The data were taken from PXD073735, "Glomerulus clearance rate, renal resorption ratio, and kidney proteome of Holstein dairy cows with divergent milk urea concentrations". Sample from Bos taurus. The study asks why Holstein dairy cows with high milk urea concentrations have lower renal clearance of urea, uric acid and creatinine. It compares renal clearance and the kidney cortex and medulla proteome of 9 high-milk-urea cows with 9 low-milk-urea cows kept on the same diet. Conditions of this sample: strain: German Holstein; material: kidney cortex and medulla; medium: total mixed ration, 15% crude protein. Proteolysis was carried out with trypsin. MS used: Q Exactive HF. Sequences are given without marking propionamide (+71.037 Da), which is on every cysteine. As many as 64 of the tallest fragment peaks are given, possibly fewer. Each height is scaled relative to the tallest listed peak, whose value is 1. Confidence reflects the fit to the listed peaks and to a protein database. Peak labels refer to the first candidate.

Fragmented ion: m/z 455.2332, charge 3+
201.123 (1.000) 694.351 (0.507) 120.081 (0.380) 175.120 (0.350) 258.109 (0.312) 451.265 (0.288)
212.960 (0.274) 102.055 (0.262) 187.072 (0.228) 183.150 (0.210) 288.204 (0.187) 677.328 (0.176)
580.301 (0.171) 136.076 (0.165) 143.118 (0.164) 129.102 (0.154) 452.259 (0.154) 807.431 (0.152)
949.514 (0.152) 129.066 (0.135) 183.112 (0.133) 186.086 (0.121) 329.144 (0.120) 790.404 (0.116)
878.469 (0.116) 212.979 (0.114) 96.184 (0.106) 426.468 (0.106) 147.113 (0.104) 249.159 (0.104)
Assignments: 102.06 -> Imm-E, 136.08 -> Imm-Y, 175.12 -> y1+, 187.07 -> internal-GE, 201.12 -> a2+, 258.11 -> internal-GEA, 288.20 -> y2+, 329.14 -> internal-GEAA, 451.27 -> y3+, 580.30 -> y4+, 677.33 -> y5-NH3+, 694.35 -> y5+, 790.40 -> y6-NH3+, 807.43 -> y6+, 878.47 -> y7+, 949.51 -> y8+
Match: DLGEAALNEYLR (0.99)
Formula: C59H94N16O21
Calculated mass: 1362.6779 Da
Precursor mass error: -0.1 ppm
Explained intensity: 66%
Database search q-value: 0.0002
Source protein: 10-formyltetrahydrofolate dehydrogenase (ALDH1L1, E1BMG9)
Location: 883-894
Species: Bos taurus
Precursor neutral mass: 1362.678 Da